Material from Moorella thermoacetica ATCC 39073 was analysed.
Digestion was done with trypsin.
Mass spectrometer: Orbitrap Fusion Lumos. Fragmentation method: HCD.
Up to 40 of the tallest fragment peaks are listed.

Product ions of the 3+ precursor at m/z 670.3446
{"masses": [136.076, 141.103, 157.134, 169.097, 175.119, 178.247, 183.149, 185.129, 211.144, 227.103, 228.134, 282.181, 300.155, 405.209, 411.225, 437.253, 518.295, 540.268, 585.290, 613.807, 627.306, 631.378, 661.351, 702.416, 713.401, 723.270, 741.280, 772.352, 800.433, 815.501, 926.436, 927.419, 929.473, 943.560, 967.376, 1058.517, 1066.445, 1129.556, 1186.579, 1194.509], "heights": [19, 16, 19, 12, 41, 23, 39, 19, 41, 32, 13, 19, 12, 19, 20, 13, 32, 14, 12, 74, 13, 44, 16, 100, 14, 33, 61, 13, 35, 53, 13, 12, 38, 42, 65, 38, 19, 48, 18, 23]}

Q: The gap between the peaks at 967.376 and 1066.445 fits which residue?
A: The spacing comes out at 99.069. That corresponds to valine (V), residue mass 99.068.

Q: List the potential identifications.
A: HENDTGSPEVQIAILTER (highly likely, 90%)

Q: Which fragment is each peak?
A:
m/z 702.42: y6+
m/z 967.38: b9+
m/z 741.28: b7+
m/z 815.50: y7+
m/z 631.38: y5+
m/z 943.56: y8+
m/z 175.12: y1+
m/z 723.27: b7-H2O+
m/z 518.30: y4+
m/z 227.10: int PE
m/z 1194.51: b11+
m/z 405.21: y3+
m/z 1066.45: b10+
m/z 157.13: int IA-CO
m/z 185.13: int IA
m/z 228.13: int VQ

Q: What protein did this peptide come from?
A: Small ribosomal subunit protein uS15 (rpsO, Q2RJM0), residues 18 to 35 (not unique: other genes encoding it, 1).